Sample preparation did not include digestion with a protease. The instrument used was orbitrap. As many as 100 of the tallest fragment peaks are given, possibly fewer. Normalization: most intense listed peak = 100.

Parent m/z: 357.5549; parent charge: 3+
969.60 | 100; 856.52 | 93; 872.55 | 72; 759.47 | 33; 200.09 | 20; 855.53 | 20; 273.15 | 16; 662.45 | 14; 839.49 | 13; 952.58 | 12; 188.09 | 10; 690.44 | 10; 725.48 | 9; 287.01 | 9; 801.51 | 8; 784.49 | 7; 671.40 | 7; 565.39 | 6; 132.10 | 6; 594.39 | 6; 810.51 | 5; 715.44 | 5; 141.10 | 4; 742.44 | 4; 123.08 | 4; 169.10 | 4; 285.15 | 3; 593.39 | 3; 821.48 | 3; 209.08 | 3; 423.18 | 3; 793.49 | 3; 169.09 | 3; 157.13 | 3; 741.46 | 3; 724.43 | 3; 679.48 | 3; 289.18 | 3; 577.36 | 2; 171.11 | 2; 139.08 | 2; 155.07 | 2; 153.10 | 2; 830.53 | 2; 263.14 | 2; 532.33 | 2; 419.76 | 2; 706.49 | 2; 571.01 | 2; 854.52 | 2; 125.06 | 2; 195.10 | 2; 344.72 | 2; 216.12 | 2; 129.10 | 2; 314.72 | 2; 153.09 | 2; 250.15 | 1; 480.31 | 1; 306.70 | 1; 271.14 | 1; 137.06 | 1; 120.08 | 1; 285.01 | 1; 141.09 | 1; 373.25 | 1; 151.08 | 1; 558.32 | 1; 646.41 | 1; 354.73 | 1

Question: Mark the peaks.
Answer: y1 = 132.10, y2 = 263.14, y4 = 532.33, y5(2+) = 344.72, y6 = 801.51, y7 = 872.55, y8 = 969.60, y5-NH3 = 671.40, y6-NH3 = 784.49, y7-NH3 = 855.53, y8-NH3 = 952.58, a2 = 171.11, internal PA-CO = 141.10, internal PA = 169.10

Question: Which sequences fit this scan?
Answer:
1. TPAIRRIML, probability 0.99

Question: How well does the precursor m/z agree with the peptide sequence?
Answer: The theoretical m/z is 357.5549, which gives an error of -0.1 ppm.

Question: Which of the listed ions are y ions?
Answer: y1, y2, y4, y5, y6, y7 and y8.

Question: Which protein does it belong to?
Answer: Vascular endothelial growth factor receptor 3 (FLT4, P35916), residues 1141 to 1149.